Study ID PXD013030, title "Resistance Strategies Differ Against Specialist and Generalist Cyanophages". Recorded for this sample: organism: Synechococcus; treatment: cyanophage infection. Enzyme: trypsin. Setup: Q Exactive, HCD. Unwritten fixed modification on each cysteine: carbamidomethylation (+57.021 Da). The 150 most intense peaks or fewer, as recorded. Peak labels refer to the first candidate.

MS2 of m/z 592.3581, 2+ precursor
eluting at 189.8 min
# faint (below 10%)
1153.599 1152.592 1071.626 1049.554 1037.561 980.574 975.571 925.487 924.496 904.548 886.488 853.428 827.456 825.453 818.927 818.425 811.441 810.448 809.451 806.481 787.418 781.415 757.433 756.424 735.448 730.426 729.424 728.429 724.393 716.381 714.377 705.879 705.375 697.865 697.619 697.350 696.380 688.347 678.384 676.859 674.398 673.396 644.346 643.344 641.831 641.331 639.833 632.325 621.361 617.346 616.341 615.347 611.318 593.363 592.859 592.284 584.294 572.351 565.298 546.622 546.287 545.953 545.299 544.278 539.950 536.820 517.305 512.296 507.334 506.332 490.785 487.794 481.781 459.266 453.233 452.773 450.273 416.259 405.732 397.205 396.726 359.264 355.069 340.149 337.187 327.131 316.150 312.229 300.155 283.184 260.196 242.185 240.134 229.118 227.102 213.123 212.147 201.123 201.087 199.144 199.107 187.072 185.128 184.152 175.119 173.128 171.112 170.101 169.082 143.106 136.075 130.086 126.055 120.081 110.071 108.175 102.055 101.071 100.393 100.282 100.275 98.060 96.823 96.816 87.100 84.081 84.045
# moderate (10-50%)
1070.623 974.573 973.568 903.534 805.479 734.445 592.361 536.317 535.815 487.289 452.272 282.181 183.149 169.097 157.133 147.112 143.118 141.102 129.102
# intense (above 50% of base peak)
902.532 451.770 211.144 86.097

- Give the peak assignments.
  147.112 (y1) | 260.196 (y2) | 359.264 (y3) | 506.332 (y4) | 621.361 (y5) | 734.445 (y6) | 805.479 (y7) | 902.532 (y8) | 451.770 (y8++) | 973.568 (y9) | 487.289 (y9++) | 1070.623 (y10) | 535.815 (y10++) | 211.144 (b2) | 282.181 (b3) | 450.273 (b5) | 678.384 (b7) | 825.453 (b8) | 129.102 (y1-H2O) | 130.086 (y1-NH3) | 242.185 (y2-H2O) | 183.149 (a2) | 592.361 (prec++) | 141.102 (int(PA-CO)) | 157.133 (int(AL-CO)) | 169.097 (int(PA)) | 185.128 (int(AL)) | 201.123 (int(LD-CO)) | 229.118 (int(LD)) | 240.134 (int(APA)) | 300.155 (int(ALD)) | 337.187 (int(PAPA)) | 397.205 (int(PALD)) | 544.278 (int(PALDF)) | 565.298 (int(PAPALD)) | 643.344 (int(PALDFV)) | 84.081 (Imm-K-NH3) | 86.097 (Imm-L/I) | 120.081 (Imm-F) | 87.100 (Imm-L/I iso1) | 170.101 (int(PA) iso1) | 184.152 (a2 iso1) | 212.147 (b2 iso1) | 283.184 (b3 iso1) | 452.272 (y8++ iso1) | 452.773 (y8++ iso2) | 487.794 (y9++ iso1) | 507.334 (y4 iso1) | 536.317 (y10++ iso1) | 536.820 (y10++ iso2) | 592.859 (prec++ iso1) | 593.363 (prec++ iso2) | 644.346 (int(PALDFV) iso1) | 735.448 (y6 iso1) | 806.481 (y7 iso1) | 903.534 (y8 iso1) | 974.573 (y9 iso1) | 975.571 (y9 iso2) | 1071.626 (y10 iso1)

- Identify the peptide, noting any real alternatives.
    LPAPALDFVLK	99%

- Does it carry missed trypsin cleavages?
  Missed cleavages: none.

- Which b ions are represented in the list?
  b2, b3, b5, b7 and b8.